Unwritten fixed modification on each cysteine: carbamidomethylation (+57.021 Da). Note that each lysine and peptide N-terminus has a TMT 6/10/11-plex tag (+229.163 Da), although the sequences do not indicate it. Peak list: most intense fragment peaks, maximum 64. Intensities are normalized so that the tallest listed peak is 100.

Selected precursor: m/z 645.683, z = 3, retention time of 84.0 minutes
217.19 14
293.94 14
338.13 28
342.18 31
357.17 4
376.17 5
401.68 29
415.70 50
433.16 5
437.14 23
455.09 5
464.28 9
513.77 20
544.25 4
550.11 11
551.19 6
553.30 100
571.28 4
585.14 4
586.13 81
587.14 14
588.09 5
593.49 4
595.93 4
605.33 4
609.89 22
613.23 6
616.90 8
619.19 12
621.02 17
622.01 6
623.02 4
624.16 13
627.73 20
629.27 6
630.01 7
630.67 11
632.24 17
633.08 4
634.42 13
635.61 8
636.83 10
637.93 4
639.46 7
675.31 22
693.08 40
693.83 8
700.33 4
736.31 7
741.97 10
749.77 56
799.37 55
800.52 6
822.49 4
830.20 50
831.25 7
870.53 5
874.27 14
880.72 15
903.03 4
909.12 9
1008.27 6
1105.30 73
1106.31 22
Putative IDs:
1. DLQPFPVCQALVYR | moderate
2. DLQPFPVCQAIVYR | very weak
Mass alone cannot separate the I and L versions.
Neutral mass: 1934.027 Da
Matched peaks (best match):
y_9^2: 553.30
b_3: 586.13
y_9: 1105.30
b_11^2: 749.77
b_12^2: 799.37
b_5: 830.20
b_5^2: 415.70
b_10^2: 693.08
b_4^2: 342.18
y_2: 338.13
y_3: 437.14
y_11^2: 675.31
y_9 isotope: 1106.31
b_7^2: 513.77
y_5: 621.02
b_13^2: 880.72
b_3 isotope: 587.14
y_4: 550.11
y_7: 909.12
b_6^2: 464.28
b_5 isotope: 831.25
y_8: 1008.27
y_5 isotope: 622.01
y_7^2: 455.09

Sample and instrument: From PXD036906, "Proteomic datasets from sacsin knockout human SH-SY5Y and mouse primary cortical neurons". The biological material was derived from Mus musculus. The digestion used trypsin. Fragment ions were generated by CID. The fragment scans are low resolution (about ±0.5 m/z).